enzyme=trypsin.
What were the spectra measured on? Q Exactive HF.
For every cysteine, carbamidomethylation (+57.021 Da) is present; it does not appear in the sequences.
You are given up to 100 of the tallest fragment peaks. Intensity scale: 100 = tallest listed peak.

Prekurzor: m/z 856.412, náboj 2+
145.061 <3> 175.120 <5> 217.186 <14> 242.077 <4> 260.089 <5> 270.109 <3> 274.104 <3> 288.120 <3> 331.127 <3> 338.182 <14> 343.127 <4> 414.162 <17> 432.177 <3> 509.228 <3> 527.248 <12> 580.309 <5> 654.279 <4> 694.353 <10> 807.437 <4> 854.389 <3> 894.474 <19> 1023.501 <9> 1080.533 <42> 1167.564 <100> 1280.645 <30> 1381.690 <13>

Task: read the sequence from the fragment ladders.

Since the precursor at m/z 856.412 has charge 2+, its neutral mass is 1710.809 Da.

y series from the C-terminal end, starting value H2O + H+ (19.018):
y1 175.120: +156.102 = R
y2 338.182: +163.062 = Y
y4 580.309: +242.127 = a gap (could be E + L/I, or K + N, in either order)
y5 694.353: +114.044 = N
y6 807.437: +113.084 = L/I
y7 894.474: +87.037 = S
y8 1023.501: +129.027 = E
y9 1080.533: +57.032 = G
y10 1167.564: +87.031 = S
y11 1280.645: +113.081 = L/I
y12 1381.690: +101.045 = T
Difference between MH+ and the last y ion: 330.13 = residues left unassigned

b series, read from the N-terminus, starting from a proton (1.007):
b2 145.061: +144.054 = a gap (could be G + S, in either order)
b3 260.089: +115.028 = tentatively D
b4 331.127: +71.038 = A
b5 432.177: +101.050 = T

The steps fix {144.054}{115.028}ATLSGESLN{242.127}YR, where a mass stands for residues that they leave open. L stands for leucine or isoleucine, which have the same mass.

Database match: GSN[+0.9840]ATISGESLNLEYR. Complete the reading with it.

144.054 = GS (calculated 144.053)
115.028 = N[+0.9840] (calculated 115.027)
242.127 = LE (calculated 242.127)
Peptide mass: 1710.806 Da (calculated).

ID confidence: 98%
Fragment ions: 145.061 -> b2; 175.120 -> y1; 242.077 -> b3-H2O; 260.089 -> b3; 270.109 -> int N[+0.9840]AT-H2O; 274.104 -> int SN[+0.9840]A; 288.120 -> int N[+0.9840]AT; 331.127 -> b4; 338.182 -> y2; 414.162 -> b5-H2O; 432.177 -> b5; 527.248 -> b6-H2O; 580.309 -> y4; 694.353 -> y5; 807.437 -> y6; 894.474 -> y7; 1023.501 -> y8; 1080.533 -> y9; 1167.564 -> y10; 1280.645 -> y11; 1381.690 -> y12